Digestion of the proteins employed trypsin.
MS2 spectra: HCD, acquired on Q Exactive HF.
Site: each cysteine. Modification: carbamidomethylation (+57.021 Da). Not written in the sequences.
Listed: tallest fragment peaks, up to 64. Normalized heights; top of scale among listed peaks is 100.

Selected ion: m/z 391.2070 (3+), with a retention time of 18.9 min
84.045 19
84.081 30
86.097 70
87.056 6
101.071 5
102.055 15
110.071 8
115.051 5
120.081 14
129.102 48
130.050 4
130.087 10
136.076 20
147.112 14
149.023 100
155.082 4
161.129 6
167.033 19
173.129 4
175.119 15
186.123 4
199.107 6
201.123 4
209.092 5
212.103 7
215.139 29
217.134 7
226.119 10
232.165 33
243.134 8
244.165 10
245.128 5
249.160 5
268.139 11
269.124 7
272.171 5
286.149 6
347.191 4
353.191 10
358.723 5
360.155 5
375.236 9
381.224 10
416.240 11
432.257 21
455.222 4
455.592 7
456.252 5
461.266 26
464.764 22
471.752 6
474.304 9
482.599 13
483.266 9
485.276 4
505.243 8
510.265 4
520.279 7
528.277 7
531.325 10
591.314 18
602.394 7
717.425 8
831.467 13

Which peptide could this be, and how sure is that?
- GGPEDGKVSGLR | 99%

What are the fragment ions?
175.119 [y1 +R] | 432.257 [y4 +SGL] | 531.325 [y5 +V] | 358.723 [y7^2 +GK] | 831.467 [y8 +D] | 416.240 [y8^2] | 353.191 [y10^3 +PE] | 115.051 [b2 +GG] | 212.103 [b3 +P] | 471.752 [y9-H2O^2] | 520.279 [y10-H2O^2] | 87.056 [a2] | 84.045 [imm. E-H2O] | 84.081 [imm. K-NH3] | 86.097 [imm. L/I] | 102.055 [imm. E]